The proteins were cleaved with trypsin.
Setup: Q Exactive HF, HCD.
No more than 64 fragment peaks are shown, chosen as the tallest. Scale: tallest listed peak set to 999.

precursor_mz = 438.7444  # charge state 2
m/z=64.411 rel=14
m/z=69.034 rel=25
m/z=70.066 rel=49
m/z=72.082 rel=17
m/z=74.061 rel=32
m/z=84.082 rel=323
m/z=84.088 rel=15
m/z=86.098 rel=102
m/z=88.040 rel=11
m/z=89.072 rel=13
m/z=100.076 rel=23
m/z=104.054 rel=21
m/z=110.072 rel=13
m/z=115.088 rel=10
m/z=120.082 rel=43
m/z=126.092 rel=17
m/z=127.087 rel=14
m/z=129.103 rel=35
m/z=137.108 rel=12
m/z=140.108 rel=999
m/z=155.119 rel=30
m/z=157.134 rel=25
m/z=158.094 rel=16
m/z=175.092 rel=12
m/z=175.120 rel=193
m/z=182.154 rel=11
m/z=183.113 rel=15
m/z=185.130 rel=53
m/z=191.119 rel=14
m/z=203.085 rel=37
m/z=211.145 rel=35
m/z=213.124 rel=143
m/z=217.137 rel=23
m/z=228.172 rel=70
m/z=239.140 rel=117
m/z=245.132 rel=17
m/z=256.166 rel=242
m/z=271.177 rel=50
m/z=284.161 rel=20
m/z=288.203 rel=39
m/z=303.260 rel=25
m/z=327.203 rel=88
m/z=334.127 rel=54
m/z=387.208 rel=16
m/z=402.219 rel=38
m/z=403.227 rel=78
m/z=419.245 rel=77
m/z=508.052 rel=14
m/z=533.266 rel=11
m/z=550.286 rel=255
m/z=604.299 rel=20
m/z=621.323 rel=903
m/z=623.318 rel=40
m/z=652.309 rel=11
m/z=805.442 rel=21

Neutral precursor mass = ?
It is 875.474 Da, since (m/z − 1.00728) × 2 gives that value.

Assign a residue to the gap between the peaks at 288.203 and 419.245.
The spacing comes out at 131.042. That corresponds to methionine (M), residue mass 131.040.

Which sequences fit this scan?
1. AK[+56.0262]AMMLR (0.90)

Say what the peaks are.
86.098 is L/I immonium, 104.054 is M immonium, 158.094 is y1-NH3, 175.092 is int(AM-CO), 175.120 is y1, 203.085 is int(AM), 217.137 is int(ML-CO), 228.172 is a2, 239.140 is b2-NH3, 245.132 is int(ML), 256.166 is b2, 271.177 is y2-NH3, 288.203 is y2, 327.203 is b3, 334.127 is int(AMM), 387.208 is int(K[+56.0262]AM), 402.219 is y3-NH3, 403.227 is y6^2, 419.245 is y3, 550.286 is y4, 604.299 is y5-NH3, 621.323 is y5, 805.442 is y6

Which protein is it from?
COP9 signalosome complex subunit 1 (GPS1, Q13098), residues 450 to 456.

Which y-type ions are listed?
y1, y2, y3, y4, y5 and y6.

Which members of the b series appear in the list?
b2 and b3.

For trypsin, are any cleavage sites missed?
Zero missed sites.